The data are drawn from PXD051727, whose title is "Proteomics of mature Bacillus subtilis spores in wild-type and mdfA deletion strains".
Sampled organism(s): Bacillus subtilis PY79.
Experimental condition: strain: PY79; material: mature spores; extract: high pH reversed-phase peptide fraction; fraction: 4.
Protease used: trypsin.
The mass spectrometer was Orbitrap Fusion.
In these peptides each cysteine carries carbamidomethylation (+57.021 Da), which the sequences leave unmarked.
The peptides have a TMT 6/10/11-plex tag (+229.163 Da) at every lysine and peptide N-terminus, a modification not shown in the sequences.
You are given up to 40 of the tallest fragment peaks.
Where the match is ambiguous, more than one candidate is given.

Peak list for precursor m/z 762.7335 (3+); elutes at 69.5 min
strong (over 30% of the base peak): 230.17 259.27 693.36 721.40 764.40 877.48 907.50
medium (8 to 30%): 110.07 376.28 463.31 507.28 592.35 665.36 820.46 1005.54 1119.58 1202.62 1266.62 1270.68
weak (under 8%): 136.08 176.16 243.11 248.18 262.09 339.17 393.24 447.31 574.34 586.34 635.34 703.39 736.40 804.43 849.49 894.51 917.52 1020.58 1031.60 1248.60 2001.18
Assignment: YNWALQNM[Oxidation]ISVEESK (prob. 99%)
PTMs: oxidation on M8
Chemical formula: C96[13C]8H162N22[15N]2O31S
Explained intensity: 72%
Bond coverage: 14 of 14
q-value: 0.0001
Organism: Bacillus subtilis
Neutral mass: 2285.179 Da
Residues whose order the peaks leave open: none
Identified fragments:
136.08: imm Y
230.17: tag ion
243.11: internal QN
262.09: internal NM[Oxidation]
376.28: y1
393.24: b1
463.31: y2
507.28: b2
574.34: y3-H2O
592.35: y3
665.36: a3
693.36: b3
703.39: y4-H2O
721.40: y4
736.40: a4
764.40: b4
820.46: y5
849.49: a5
877.48: b5
907.50: y6
1005.54: b6
1020.58: y7
1119.58: b7
1202.62: b8-CH4SO
1248.60: b8-H2O
1266.62: b8